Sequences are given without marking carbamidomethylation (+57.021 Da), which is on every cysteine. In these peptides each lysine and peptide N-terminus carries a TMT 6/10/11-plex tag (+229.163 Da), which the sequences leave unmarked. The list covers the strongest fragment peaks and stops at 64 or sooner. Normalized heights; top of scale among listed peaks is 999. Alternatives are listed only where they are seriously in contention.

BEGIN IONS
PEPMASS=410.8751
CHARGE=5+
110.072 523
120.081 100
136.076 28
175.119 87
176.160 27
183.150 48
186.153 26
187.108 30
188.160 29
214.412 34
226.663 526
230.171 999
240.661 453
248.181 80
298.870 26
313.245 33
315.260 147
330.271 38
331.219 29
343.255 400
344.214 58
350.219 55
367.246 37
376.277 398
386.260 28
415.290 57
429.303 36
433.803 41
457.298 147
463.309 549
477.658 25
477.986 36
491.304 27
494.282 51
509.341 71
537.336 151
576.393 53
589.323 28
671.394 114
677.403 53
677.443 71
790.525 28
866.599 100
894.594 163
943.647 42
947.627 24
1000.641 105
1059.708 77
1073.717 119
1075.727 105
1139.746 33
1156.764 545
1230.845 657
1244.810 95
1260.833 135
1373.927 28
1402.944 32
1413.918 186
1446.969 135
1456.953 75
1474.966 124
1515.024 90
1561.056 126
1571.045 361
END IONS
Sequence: LHGKPIRITLSK
Posterior probability: 0.99
Mods: only the fixed ones | Share of listed intensity explained: 63% | Backbone bonds with an ion: 10 of 11 | From protein: Polypyrimidine tract-binding protein 1 (PTBP1, P26599) | Residues: 425-436 | Protein's organism: Homo sapiens | Observed mass: 2049.339 Da | Order taken from the database: I6-R7
What each peak is: {"immonium H": 110.07, "cleaved tag": 230.17, "b(2)++": 240.66, "b(4)+++": 298.87, "a(1)": 315.26, "b(5)+++": 331.22, "b(1)": 343.26, "int. PIR": 367.25, "y(1)": 376.28, "y(8)+++": 386.26, "int. GK": 415.29, "y(2)": 463.31, "a(3)": 509.34, "b(3)": 537.34, "y(3)": 576.39, "y(4)": 677.44, "y(5)": 790.53, "a(4)": 866.60, "b(4)": 894.59, "y(7)": 1059.71, "y(8)-NH3": 1139.75, "y(8)": 1156.76, "b(7)": 1260.83, "b(8)": 1373.93, "a(9)": 1446.97, "b(9)-H2O": 1456.95, "b(9)": 1474.97, "y(10)": 1571.05}

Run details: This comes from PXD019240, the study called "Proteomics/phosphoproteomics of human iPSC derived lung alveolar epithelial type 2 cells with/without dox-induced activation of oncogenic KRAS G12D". Origin (species): Homo sapiens. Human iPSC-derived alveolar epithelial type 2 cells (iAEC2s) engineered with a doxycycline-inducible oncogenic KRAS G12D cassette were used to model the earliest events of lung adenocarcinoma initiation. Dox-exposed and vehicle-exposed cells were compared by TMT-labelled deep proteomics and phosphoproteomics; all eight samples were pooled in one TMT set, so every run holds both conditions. Recorded for this sample: strain: iPSC line with NKX2-1 GFP and SFTPC tdTomato reporters; material: iPSC-derived alveolar epithelial type 2 cells; genotype: doxycycline-inducible KRAS G12D in AAVS1; extract: whole proteome; tmt mix: doxycycline vs vehicle. Peptides were generated by digestion with trypsin. For these measurements the instrument was Q Exactive HF-X. Processing: isotope clusters collapsed and converted to charge 1; other peaks left as measured.